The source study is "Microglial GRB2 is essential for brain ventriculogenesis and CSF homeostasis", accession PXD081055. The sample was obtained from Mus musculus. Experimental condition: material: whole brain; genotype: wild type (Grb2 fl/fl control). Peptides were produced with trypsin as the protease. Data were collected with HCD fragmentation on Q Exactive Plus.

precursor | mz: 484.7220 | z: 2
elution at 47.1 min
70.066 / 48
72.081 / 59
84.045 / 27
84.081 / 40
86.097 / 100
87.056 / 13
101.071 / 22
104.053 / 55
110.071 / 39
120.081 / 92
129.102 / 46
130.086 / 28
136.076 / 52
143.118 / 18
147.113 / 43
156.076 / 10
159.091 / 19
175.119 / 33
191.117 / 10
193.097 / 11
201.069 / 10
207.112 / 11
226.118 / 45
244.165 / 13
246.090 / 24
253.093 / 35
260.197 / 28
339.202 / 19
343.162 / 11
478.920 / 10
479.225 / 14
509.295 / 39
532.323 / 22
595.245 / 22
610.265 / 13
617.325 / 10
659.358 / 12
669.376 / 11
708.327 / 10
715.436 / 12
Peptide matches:
#1 MNLMNM(+15.99)AK 90%
#2 MNLM(+15.99)NMAK 10%
The fragments leave the site open.
Precursor mass error: +0.5 ppm | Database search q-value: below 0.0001 | Neutral mass: 967.429 Da
Identified fragments for the first candidate:
Imm-L/I	86.10
Imm-M	104.05
y1-H2O+	129.10
y1+	147.11
Imm-K-NH3	84.08
y1-NH3+	130.09
b2+	246.09
y4+	479.23
y5+	610.27
Imm-N	87.06
y6-CH4SO+	659.36